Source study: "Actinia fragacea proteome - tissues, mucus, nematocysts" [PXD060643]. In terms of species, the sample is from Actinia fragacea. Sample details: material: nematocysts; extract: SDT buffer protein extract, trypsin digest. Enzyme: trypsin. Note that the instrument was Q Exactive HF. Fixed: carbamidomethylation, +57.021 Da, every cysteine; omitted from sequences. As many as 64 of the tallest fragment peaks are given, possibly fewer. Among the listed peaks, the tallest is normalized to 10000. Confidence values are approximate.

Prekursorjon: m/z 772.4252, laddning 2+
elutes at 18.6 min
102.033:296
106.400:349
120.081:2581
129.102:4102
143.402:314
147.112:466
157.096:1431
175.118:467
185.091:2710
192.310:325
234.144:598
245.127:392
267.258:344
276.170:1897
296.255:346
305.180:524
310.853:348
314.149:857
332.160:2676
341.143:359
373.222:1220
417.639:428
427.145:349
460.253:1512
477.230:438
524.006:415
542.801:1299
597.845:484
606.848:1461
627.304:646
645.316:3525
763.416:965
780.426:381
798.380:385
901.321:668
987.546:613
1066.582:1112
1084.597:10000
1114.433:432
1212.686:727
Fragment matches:
* 120.081 = imm. F
* 129.102 = y1-18
* 147.112 = y1
* 157.096 = a2
* 185.091 = b2
* 234.144 = y2
* 245.127 = PF internal
* 276.170 = FK internal
* 305.180 = y3
* 314.149 = b3-18
* 332.160 = b3
* 341.143 = PAGD internal
* 373.222 = PFK internal
* 460.253 = b4
* 477.230 = y5
* 542.801 = y11(2+)
* 597.845 = y12-18(2+)
* 606.848 = y12(2+)
* 627.304 = y7-18
* 645.316 = y7
* 763.416 = precursor-18(2+)
* 987.546 = y10
* 1066.582 = y11-18
* 1084.597 = y11
* 1212.686 = y12
Putative IDs: {"SPFKPTIKPAGDASK": "confident"}
Modified residues: none
Calculated monoisotopic mass: 1542.8406 Da
Mass error: -3.1 ppm
Cleavages seen: 9 of 14
Protein: Filamin-A-like (LOC116305872, A0A6P8IWE9)
Location: 1409-1423
Observed mass: 1542.836 Da